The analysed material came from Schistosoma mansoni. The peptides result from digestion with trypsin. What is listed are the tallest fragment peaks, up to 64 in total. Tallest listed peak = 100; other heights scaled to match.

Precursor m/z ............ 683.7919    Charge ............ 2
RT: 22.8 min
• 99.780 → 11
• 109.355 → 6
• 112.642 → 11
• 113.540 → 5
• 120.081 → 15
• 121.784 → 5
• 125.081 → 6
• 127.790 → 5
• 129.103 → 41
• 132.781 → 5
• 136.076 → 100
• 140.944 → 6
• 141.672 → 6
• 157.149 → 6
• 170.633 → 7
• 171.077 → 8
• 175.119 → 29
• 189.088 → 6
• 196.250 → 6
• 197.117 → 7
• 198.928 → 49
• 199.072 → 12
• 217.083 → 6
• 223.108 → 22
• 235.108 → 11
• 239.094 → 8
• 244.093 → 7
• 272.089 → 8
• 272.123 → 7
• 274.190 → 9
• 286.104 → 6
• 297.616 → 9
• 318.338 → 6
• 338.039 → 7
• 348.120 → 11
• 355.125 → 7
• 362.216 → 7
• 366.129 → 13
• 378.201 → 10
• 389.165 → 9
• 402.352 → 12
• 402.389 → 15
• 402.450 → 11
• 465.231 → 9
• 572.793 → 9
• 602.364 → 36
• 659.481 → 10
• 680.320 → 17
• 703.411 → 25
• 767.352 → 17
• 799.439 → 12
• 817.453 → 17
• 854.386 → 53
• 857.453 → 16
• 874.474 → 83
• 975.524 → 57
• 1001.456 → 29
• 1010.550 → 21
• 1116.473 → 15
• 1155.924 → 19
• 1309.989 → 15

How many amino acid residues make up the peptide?
The peptide has 13 residues.

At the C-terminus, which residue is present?
Lysine, written K.

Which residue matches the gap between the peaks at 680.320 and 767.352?
The distance between the peaks is 87.032, which fits the residue mass of serine (S), 87.032.

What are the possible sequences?
YSDFSSTNSSGSK
Probability: 0.99

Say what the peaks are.
y4 = 378.201, y5 = 465.231, y7 = 680.320, y8 = 767.352, y9 = 854.386, y10 = 1001.456, y11 = 1116.473, b3 = 366.129, y1-H2O = 129.103, b3-H2O = 348.120, a2 = 223.108, immonium F = 120.081, immonium Y = 136.076

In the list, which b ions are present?
b3.